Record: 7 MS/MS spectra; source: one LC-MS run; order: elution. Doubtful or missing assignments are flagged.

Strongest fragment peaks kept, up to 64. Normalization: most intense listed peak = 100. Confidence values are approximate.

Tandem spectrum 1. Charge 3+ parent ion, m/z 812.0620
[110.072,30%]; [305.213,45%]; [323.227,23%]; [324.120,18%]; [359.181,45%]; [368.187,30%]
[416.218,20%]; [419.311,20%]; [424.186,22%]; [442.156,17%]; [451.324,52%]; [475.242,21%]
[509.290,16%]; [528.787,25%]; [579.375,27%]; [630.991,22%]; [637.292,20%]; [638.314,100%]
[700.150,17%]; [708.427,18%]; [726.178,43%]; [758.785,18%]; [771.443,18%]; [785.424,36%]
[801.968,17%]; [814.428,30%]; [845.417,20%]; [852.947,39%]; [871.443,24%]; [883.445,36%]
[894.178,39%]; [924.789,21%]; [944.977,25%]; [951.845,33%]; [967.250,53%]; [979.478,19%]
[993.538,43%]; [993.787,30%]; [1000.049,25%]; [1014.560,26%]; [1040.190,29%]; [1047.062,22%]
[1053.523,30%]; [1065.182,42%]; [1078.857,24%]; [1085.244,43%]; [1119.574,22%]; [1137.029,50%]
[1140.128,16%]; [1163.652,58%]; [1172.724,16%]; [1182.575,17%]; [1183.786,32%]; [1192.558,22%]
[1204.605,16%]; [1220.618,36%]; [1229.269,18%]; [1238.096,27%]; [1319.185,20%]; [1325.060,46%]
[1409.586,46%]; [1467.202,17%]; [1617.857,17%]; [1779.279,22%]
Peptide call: [TMTpro]-DMSPPFIC[Carbamidomethyl]EETDEQK[TMTpro]
Certainty: 90%
Modifications: a TMTpro tag on the N-terminus, carbamidomethylation on C8 and a TMTpro tag on K15 | Mass error: -1.9 ppm | Explained intensity: 16% | Order taken from the database: D1-S3, P4-F6, I7-C8, E10-D12
Fragment assignments:
[110.072,30%] <unassigned>; [305.213,45%] <whole tag>; [323.227,23%] <unassigned>; [324.120,18%] <unassigned>; [359.181,45%] <unassigned>; [368.187,30%] <unassigned>
[416.218,20%] <unassigned>; [419.311,20%] <unassigned>; [424.186,22%] <unassigned>; [442.156,17%] <unassigned>; [451.324,52%] <y1>; [475.242,21%] <unassigned>
[509.290,16%] <unassigned>; [528.787,25%] <unassigned>; [579.375,27%] <y2>; [630.991,22%] <unassigned>; [637.292,20%] <unassigned>; [638.314,100%] <b3>
[700.150,17%] <unassigned>; [708.427,18%] <y3>; [726.178,43%] <unassigned>; [758.785,18%] <unassigned>; [771.443,18%] <unassigned>; [785.424,36%] <unassigned>
[801.968,17%] <unassigned>; [814.428,30%] <unassigned>; [845.417,20%] <unassigned>; [852.947,39%] <unassigned>; [871.443,24%] <unassigned>; [883.445,36%] <unassigned>
[894.178,39%] <unassigned>; [924.789,21%] <unassigned>; [944.977,25%] <unassigned>; [951.845,33%] <unassigned>; [967.250,53%] <unassigned>; [979.478,19%] <b6>
[993.538,43%] <unassigned>; [993.787,30%] <unassigned>; [1000.049,25%] <unassigned>; [1014.560,26%] <unassigned>; [1040.190,29%] <unassigned>; [1047.062,22%] <unassigned>
[1053.523,30%] <y6>; [1065.182,42%] <unassigned>; [1078.857,24%] <unassigned>; [1085.244,43%] <unassigned>; [1119.574,22%] <unassigned>; [1137.029,50%] <unassigned>
[1140.128,16%] <unassigned>; [1163.652,58%] <unassigned>; [1172.724,16%] <unassigned>; [1182.575,17%] <y7>; [1183.786,32%] <unassigned>; [1192.558,22%] <unassigned>
[1204.605,16%] <unassigned>; [1220.618,36%] <unassigned>; [1229.269,18%] <unassigned>; [1238.096,27%] <unassigned>; [1319.185,20%] <unassigned>; [1325.060,46%] <unassigned>
[1409.586,46%] <unassigned>; [1467.202,17%] <unassigned>; [1617.857,17%] <unassigned>; [1779.279,22%] <unassigned>

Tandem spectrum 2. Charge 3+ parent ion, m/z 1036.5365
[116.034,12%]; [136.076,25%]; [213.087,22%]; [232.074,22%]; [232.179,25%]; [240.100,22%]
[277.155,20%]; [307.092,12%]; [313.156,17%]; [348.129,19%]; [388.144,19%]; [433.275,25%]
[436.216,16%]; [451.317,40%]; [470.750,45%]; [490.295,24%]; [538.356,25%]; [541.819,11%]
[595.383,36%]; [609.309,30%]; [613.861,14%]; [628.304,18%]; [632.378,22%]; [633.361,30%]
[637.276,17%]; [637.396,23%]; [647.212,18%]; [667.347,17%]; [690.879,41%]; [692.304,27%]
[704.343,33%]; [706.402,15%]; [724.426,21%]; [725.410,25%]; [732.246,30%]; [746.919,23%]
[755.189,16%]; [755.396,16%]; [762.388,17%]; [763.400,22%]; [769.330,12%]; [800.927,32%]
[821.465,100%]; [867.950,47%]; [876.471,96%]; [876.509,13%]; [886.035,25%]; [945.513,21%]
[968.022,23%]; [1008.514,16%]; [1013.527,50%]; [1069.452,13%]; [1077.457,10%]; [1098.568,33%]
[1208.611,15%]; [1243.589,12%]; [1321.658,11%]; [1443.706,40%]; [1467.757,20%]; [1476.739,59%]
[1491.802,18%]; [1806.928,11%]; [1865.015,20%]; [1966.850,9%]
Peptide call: [TMTpro]-DK[TMTpro]EEVNGIEEIC[Carbamidomethyl]FDPEGSK[TMTpro]
Certainty: 90%
Modifications: a TMTpro tag on the N-terminus, a TMTpro tag on K2, carbamidomethylation on C12 and a TMTpro tag on K19 | Mass error: -2.4 ppm | Explained intensity: 28% | Order taken from the database: D1-G7, I8-E10, C12-D14
Fragment assignments:
[116.034,12%] <unassigned>; [136.076,25%] <unassigned>; [213.087,22%] <unassigned>; [232.074,22%] <unassigned>; [232.179,25%] <unassigned>; [240.100,22%] <unassigned>
[277.155,20%] <unassigned>; [307.092,12%] <unassigned>; [313.156,17%] <unassigned>; [348.129,19%] <unassigned>; [388.144,19%] <unassigned>; [433.275,25%] <unassigned>
[436.216,16%] <unassigned>; [451.317,40%] <y1>; [470.750,45%] <unassigned>; [490.295,24%] <unassigned>; [538.356,25%] <y2>; [541.819,11%] <unassigned>
[595.383,36%] <y3>; [609.309,30%] <unassigned>; [613.861,14%] <unassigned>; [628.304,18%] <unassigned>; [632.378,22%] <unassigned>; [633.361,30%] <unassigned>
[637.276,17%] <unassigned>; [637.396,23%] <unassigned>; [647.212,18%] <unassigned>; [667.347,17%] <unassigned>; [690.879,41%] <b7++>; [692.304,27%] <unassigned>
[704.343,33%] <unassigned>; [706.402,15%] <y4-H2O>; [724.426,21%] <y4>; [725.410,25%] <unassigned>; [732.246,30%] <unassigned>; [746.919,23%] <unassigned>
[755.189,16%] <unassigned>; [755.396,16%] <unassigned>; [762.388,17%] <unassigned>; [763.400,22%] <unassigned>; [769.330,12%] <unassigned>; [800.927,32%] <unassigned>
[821.465,100%] <y5>; [867.950,47%] <b10-NH3++>; [876.471,96%] <b10++>; [876.509,13%] <unassigned>; [886.035,25%] <unassigned>; [945.513,21%] <unassigned>
[968.022,23%] <unassigned>; [1008.514,16%] <unassigned>; [1013.527,50%] <unassigned>; [1069.452,13%] <unassigned>; [1077.457,10%] <unassigned>; [1098.568,33%] <unassigned>
[1208.611,15%] <unassigned>; [1243.589,12%] <y8>; [1321.658,11%] <unassigned>; [1443.706,40%] <unassigned>; [1467.757,20%] <unassigned>; [1476.739,59%] <unassigned>
[1491.802,18%] <unassigned>; [1806.928,11%] <unassigned>; [1865.015,20%] <b11>; [1966.850,9%] <unassigned>

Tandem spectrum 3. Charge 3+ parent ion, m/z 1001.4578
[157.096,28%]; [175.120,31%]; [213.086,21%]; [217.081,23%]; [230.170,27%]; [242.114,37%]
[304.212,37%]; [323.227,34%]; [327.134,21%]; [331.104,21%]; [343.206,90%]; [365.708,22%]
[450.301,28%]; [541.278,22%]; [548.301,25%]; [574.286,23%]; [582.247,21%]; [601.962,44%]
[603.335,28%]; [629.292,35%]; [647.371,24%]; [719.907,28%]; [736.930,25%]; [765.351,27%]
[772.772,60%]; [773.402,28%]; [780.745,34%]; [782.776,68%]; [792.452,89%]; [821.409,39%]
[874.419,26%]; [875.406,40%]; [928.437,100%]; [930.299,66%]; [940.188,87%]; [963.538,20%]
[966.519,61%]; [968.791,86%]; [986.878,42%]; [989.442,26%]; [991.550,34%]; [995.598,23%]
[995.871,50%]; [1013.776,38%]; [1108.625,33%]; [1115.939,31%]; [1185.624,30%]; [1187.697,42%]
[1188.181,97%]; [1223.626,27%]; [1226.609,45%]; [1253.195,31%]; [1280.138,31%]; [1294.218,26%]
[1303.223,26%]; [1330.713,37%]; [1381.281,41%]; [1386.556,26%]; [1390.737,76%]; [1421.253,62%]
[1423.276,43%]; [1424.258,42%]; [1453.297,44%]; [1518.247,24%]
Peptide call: [TMTpro]-QDLC[Carbamidomethyl]GVSTC[Carbamidomethyl]DTLGMADVGTVC[Carbamidomethyl]DPAR
Certainty: 60%
Close rivals: something else 40%
Fragment assignments:
[157.096,28%] <unassigned>; [175.120,31%] <y1>; [213.086,21%] <unassigned>; [217.081,23%] <unassigned>; [230.170,27%] <unassigned>; [242.114,37%] <unassigned>
[304.212,37%] <unassigned>; [323.227,34%] <unassigned>; [327.134,21%] <unassigned>; [331.104,21%] <unassigned>; [343.206,90%] <y3>; [365.708,22%] <unassigned>
[450.301,28%] <unassigned>; [541.278,22%] <unassigned>; [548.301,25%] <b2>; [574.286,23%] <unassigned>; [582.247,21%] <unassigned>; [601.962,44%] <unassigned>
[603.335,28%] <unassigned>; [629.292,35%] <unassigned>; [647.371,24%] <unassigned>; [719.907,28%] <unassigned>; [736.930,25%] <unassigned>; [765.351,27%] <unassigned>
[772.772,60%] <unassigned>; [773.402,28%] <unassigned>; [780.745,34%] <unassigned>; [782.776,68%] <unassigned>; [792.452,89%] <unassigned>; [821.409,39%] <b4>
[874.419,26%] <unassigned>; [875.406,40%] <y8>; [928.437,100%] <unassigned>; [930.299,66%] <unassigned>; [940.188,87%] <unassigned>; [963.538,20%] <unassigned>
[966.519,61%] <unassigned>; [968.791,86%] <unassigned>; [986.878,42%] <unassigned>; [989.442,26%] <unassigned>; [991.550,34%] <unassigned>; [995.598,23%] <unassigned>
[995.871,50%] <unassigned>; [1013.776,38%] <unassigned>; [1108.625,33%] <unassigned>; [1115.939,31%] <unassigned>; [1185.624,30%] <unassigned>; [1187.697,42%] <unassigned>
[1188.181,97%] <unassigned>; [1223.626,27%] <unassigned>; [1226.609,45%] <unassigned>; [1253.195,31%] <unassigned>; [1280.138,31%] <unassigned>; [1294.218,26%] <unassigned>
[1303.223,26%] <unassigned>; [1330.713,37%] <unassigned>; [1381.281,41%] <unassigned>; [1386.556,26%] <unassigned>; [1390.737,76%] <unassigned>; [1421.253,62%] <unassigned>
[1423.276,43%] <unassigned>; [1424.258,42%] <unassigned>; [1453.297,44%] <unassigned>; [1518.247,24%] <unassigned>

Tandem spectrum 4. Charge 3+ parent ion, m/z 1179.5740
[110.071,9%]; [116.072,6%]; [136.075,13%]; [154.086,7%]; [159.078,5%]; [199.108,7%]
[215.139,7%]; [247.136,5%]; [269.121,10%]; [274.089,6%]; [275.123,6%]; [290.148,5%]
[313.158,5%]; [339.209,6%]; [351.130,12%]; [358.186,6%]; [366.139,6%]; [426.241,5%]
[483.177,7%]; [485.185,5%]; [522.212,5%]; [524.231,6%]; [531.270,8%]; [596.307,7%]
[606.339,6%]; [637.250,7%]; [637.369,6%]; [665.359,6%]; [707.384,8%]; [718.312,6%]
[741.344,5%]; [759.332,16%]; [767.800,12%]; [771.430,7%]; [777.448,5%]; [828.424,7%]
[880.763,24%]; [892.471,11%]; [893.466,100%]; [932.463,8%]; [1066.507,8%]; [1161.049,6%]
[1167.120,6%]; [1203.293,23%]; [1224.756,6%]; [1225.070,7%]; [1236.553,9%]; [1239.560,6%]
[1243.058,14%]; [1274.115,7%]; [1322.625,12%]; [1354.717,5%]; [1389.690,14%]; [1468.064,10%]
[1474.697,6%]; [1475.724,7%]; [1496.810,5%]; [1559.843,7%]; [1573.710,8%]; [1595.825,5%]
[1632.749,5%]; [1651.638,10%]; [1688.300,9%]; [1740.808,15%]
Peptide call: [TMTpro]-SSWIDPPEEEHSPQLTQAELESC[Carbamidomethyl]MK[TMTpro]
Certainty: 60%
Close rivals: something else 40%
Fragment assignments:
[110.071,9%] <immonium H>; [116.072,6%] <unassigned>; [136.075,13%] <unassigned>; [154.086,7%] <unassigned>; [159.078,5%] <unassigned>; [199.108,7%] <unassigned>
[215.139,7%] <unassigned>; [247.136,5%] <unassigned>; [269.121,10%] <unassigned>; [274.089,6%] <unassigned>; [275.123,6%] <unassigned>; [290.148,5%] <unassigned>
[313.158,5%] <unassigned>; [339.209,6%] <unassigned>; [351.130,12%] <unassigned>; [358.186,6%] <unassigned>; [366.139,6%] <unassigned>; [426.241,5%] <unassigned>
[483.177,7%] <unassigned>; [485.185,5%] <internal-PEEE>; [522.212,5%] <unassigned>; [524.231,6%] <unassigned>; [531.270,8%] <unassigned>; [596.307,7%] <unassigned>
[606.339,6%] <unassigned>; [637.250,7%] <unassigned>; [637.369,6%] <a3>; [665.359,6%] <b3>; [707.384,8%] <unassigned>; [718.312,6%] <unassigned>
[741.344,5%] <unassigned>; [759.332,16%] <unassigned>; [767.800,12%] <unassigned>; [771.430,7%] <unassigned>; [777.448,5%] <unassigned>; [828.424,7%] <unassigned>
[880.763,24%] <unassigned>; [892.471,11%] <unassigned>; [893.466,100%] <b5>; [932.463,8%] <unassigned>; [1066.507,8%] <unassigned>; [1161.049,6%] <y17++>
[1167.120,6%] <unassigned>; [1203.293,23%] <unassigned>; [1224.756,6%] <unassigned>; [1225.070,7%] <b19-NH3++>; [1236.553,9%] <unassigned>; [1239.560,6%] <unassigned>
[1243.058,14%] <unassigned>; [1274.115,7%] <y19++>; [1322.625,12%] <y20++>; [1354.717,5%] <unassigned>; [1389.690,14%] <unassigned>; [1468.064,10%] <unassigned>
[1474.697,6%] <b10>; [1475.724,7%] <unassigned>; [1496.810,5%] <unassigned>; [1559.843,7%] <unassigned>; [1573.710,8%] <unassigned>; [1595.825,5%] <y11-H2O>
[1632.749,5%] <unassigned>; [1651.638,10%] <unassigned>; [1688.300,9%] <unassigned>; [1740.808,15%] <unassigned>

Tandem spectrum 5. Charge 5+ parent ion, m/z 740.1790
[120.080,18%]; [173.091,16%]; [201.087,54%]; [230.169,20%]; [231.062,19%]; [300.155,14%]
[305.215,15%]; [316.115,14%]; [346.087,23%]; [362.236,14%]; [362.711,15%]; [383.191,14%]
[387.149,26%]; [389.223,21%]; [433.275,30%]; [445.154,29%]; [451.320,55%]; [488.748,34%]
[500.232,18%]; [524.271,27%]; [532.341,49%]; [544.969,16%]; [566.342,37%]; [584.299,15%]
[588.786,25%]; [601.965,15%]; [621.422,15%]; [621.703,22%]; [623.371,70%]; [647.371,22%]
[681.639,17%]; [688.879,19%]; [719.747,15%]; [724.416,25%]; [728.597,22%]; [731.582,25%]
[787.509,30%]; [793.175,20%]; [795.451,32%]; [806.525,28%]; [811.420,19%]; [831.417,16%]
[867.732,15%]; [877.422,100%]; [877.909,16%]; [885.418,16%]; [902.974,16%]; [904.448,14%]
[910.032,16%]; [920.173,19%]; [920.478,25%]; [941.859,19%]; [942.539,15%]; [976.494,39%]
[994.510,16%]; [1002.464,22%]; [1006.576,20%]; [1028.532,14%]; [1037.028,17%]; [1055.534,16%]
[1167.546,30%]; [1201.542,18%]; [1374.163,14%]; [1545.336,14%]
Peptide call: [TMTpro]-GAVDDDVAEADIISTVEFNHSGELLATGDK[TMTpro]
Certainty: 90%
Modifications: a TMTpro tag on the N-terminus and a TMTpro tag on K30 | Mass error: -2.1 ppm | Explained intensity: 43% | Order taken from the database: A8-L25
Fragment assignments:
[120.080,18%] <immonium F>; [173.091,16%] <unassigned>; [201.087,54%] <unassigned>; [230.169,20%] <unassigned>; [231.062,19%] <unassigned>; [300.155,14%] <internal-VAE>
[305.215,15%] <whole tag>; [316.115,14%] <internal-EAD>; [346.087,23%] <internal-DDD>; [362.236,14%] <b1>; [362.711,15%] <y4++>; [383.191,14%] <unassigned>
[387.149,26%] <internal-AEAD>; [389.223,21%] <y5-H2O++>; [433.275,30%] <b2>; [445.154,29%] <internal-VDDD>; [451.320,55%] <y1>; [488.748,34%] <unassigned>
[500.232,18%] <unassigned>; [524.271,27%] <unassigned>; [532.341,49%] <b3>; [544.969,16%] <unassigned>; [566.342,37%] <y2>; [584.299,15%] <unassigned>
[588.786,25%] <unassigned>; [601.965,15%] <unassigned>; [621.422,15%] <unassigned>; [621.703,22%] <unassigned>; [623.371,70%] <y3>; [647.371,22%] <b4>
[681.639,17%] <unassigned>; [688.879,19%] <unassigned>; [719.747,15%] <unassigned>; [724.416,25%] <y4>; [728.597,22%] <unassigned>; [731.582,25%] <unassigned>
[787.509,30%] <unassigned>; [793.175,20%] <unassigned>; [795.451,32%] <y5>; [806.525,28%] <unassigned>; [811.420,19%] <unassigned>; [831.417,16%] <unassigned>
[867.732,15%] <unassigned>; [877.422,100%] <b6>; [877.909,16%] <unassigned>; [885.418,16%] <unassigned>; [902.974,16%] <unassigned>; [904.448,14%] <unassigned>
[910.032,16%] <unassigned>; [920.173,19%] <unassigned>; [920.478,25%] <unassigned>; [941.859,19%] <unassigned>; [942.539,15%] <unassigned>; [976.494,39%] <b7>
[994.510,16%] <unassigned>; [1002.464,22%] <unassigned>; [1006.576,20%] <unassigned>; [1028.532,14%] <unassigned>; [1037.028,17%] <unassigned>; [1055.534,16%] <unassigned>
[1167.546,30%] <unassigned>; [1201.542,18%] <unassigned>; [1374.163,14%] <unassigned>; [1545.336,14%] <unassigned>

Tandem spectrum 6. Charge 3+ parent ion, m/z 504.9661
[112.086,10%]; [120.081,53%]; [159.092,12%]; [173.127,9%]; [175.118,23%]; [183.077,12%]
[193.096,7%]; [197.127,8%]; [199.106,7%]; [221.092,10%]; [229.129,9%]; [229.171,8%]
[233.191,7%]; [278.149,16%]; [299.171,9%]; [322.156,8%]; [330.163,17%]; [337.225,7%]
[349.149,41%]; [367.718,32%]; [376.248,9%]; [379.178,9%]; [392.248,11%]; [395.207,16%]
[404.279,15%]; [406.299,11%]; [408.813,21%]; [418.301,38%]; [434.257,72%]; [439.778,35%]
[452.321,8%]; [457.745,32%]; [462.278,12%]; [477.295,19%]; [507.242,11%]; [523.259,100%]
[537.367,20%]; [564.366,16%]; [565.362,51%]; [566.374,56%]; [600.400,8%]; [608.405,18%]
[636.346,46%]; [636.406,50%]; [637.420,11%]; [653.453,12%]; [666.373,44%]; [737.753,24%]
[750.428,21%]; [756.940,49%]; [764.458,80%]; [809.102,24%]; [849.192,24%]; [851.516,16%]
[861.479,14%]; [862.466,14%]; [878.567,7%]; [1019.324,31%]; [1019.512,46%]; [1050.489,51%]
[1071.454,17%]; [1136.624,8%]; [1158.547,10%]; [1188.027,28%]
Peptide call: [TMTpro]-LFAQLLQGYR
Certainty: 99%
Modifications: a TMTpro tag on the N-terminus | Mass error: -1.3 ppm | Explained intensity: 40% | Order taken from the database: G8-Y9
Fragment assignments:
[112.086,10%] <immonium R-NH3>; [120.081,53%] <immonium F>; [159.092,12%] <unassigned>; [173.127,9%] <unassigned>; [175.118,23%] <y1>; [183.077,12%] <unassigned>
[193.096,7%] <unassigned>; [197.127,8%] <unassigned>; [199.106,7%] <unassigned>; [221.092,10%] <unassigned>; [229.129,9%] <unassigned>; [229.171,8%] <unassigned>
[233.191,7%] <unassigned>; [278.149,16%] <unassigned>; [299.171,9%] <internal-LQG>; [322.156,8%] <unassigned>; [330.163,17%] <unassigned>; [337.225,7%] <unassigned>
[349.149,41%] <internal-QGY>; [367.718,32%] <unassigned>; [376.248,9%] <unassigned>; [379.178,9%] <unassigned>; [392.248,11%] <unassigned>; [395.207,16%] <y3>
[404.279,15%] <unassigned>; [406.299,11%] <unassigned>; [408.813,21%] <unassigned>; [418.301,38%] <b1>; [434.257,72%] <unassigned>; [439.778,35%] <unassigned>
[452.321,8%] <unassigned>; [457.745,32%] <unassigned>; [462.278,12%] <unassigned>; [477.295,19%] <unassigned>; [507.242,11%] <unassigned>; [523.259,100%] <y4>
[537.367,20%] <a2>; [564.366,16%] <unassigned>; [565.362,51%] <b2>; [566.374,56%] <unassigned>; [600.400,8%] <unassigned>; [608.405,18%] <a3>
[636.346,46%] <y5>; [636.406,50%] <b3>; [637.420,11%] <unassigned>; [653.453,12%] <unassigned>; [666.373,44%] <unassigned>; [737.753,24%] <unassigned>
[750.428,21%] <unassigned>; [756.940,49%] <precursor++>; [764.458,80%] <b4>; [809.102,24%] <unassigned>; [849.192,24%] <unassigned>; [851.516,16%] <unassigned>
[861.479,14%] <unassigned>; [862.466,14%] <unassigned>; [878.567,7%] <unassigned>; [1019.324,31%] <unassigned>; [1019.512,46%] <unassigned>; [1050.489,51%] <unassigned>
[1071.454,17%] <unassigned>; [1136.624,8%] <unassigned>; [1158.547,10%] <unassigned>; [1188.027,28%] <unassigned>

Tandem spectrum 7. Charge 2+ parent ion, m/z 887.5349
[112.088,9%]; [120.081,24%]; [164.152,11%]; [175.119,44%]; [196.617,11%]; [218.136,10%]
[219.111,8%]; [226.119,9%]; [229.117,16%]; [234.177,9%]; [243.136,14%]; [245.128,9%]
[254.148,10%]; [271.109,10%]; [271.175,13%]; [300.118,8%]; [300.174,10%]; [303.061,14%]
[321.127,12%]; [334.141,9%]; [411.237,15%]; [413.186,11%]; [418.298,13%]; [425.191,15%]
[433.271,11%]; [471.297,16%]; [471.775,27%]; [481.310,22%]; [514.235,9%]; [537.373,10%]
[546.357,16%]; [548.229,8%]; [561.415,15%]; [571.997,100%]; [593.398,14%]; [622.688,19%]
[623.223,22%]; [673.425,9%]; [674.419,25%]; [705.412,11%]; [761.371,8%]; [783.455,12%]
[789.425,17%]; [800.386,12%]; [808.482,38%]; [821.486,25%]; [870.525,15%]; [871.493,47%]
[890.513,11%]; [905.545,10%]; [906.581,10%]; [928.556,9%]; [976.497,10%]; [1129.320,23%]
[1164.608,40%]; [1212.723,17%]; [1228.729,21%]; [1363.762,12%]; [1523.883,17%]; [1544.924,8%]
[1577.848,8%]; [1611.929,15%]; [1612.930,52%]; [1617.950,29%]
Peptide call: [TMTpro]-QLQFLWGVPLIR
Certainty: 90%
Modifications: a TMTpro tag on the N-terminus | Mass error: -4.1 ppm | Explained intensity: 19% | Order taken from the database: L5-I11
Fragment assignments:
[112.088,9%] <immonium R-NH3>; [120.081,24%] <immonium F>; [164.152,11%] <unassigned>; [175.119,44%] <y1>; [196.617,11%] <unassigned>; [218.136,10%] <unassigned>
[219.111,8%] <unassigned>; [226.119,9%] <unassigned>; [229.117,16%] <unassigned>; [234.177,9%] <unassigned>; [243.136,14%] <unassigned>; [245.128,9%] <unassigned>
[254.148,10%] <unassigned>; [271.109,10%] <unassigned>; [271.175,13%] <y2-NH3>; [300.118,8%] <unassigned>; [300.174,10%] <unassigned>; [303.061,14%] <unassigned>
[321.127,12%] <unassigned>; [334.141,9%] <unassigned>; [411.237,15%] <unassigned>; [413.186,11%] <unassigned>; [418.298,13%] <unassigned>; [425.191,15%] <unassigned>
[433.271,11%] <b1>; [471.297,16%] <unassigned>; [471.775,27%] <unassigned>; [481.310,22%] <y4-NH3>; [514.235,9%] <unassigned>; [537.373,10%] <unassigned>
[546.357,16%] <b2>; [548.229,8%] <unassigned>; [561.415,15%] <unassigned>; [571.997,100%] <unassigned>; [593.398,14%] <unassigned>; [622.688,19%] <unassigned>
[623.223,22%] <unassigned>; [673.425,9%] <unassigned>; [674.419,25%] <b3>; [705.412,11%] <unassigned>; [761.371,8%] <unassigned>; [783.455,12%] <unassigned>
[789.425,17%] <unassigned>; [800.386,12%] <unassigned>; [808.482,38%] <unassigned>; [821.486,25%] <b4>; [870.525,15%] <unassigned>; [871.493,47%] <unassigned>
[890.513,11%] <unassigned>; [905.545,10%] <unassigned>; [906.581,10%] <unassigned>; [928.556,9%] <unassigned>; [976.497,10%] <unassigned>; [1129.320,23%] <unassigned>
[1164.608,40%] <unassigned>; [1212.723,17%] <unassigned>; [1228.729,21%] <y10>; [1363.762,12%] <unassigned>; [1523.883,17%] <unassigned>; [1544.924,8%] <unassigned>
[1577.848,8%] <unassigned>; [1611.929,15%] <unassigned>; [1612.930,52%] <unassigned>; [1617.950,29%] <unassigned>

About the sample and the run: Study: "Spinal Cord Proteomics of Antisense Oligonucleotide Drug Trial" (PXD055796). Organism of origin: Homo sapiens. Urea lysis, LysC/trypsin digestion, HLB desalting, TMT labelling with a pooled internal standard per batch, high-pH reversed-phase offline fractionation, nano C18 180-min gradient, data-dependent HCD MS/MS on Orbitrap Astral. Sample details: run type: fraction series; material: spinal cord tissue; extract: high-pH reversed-phase peptide fraction; fraction: 54. Cleavage enzyme: trypsin. The mass spectrometer used was Orbitrap Astral, with HCD as the fragmentation method.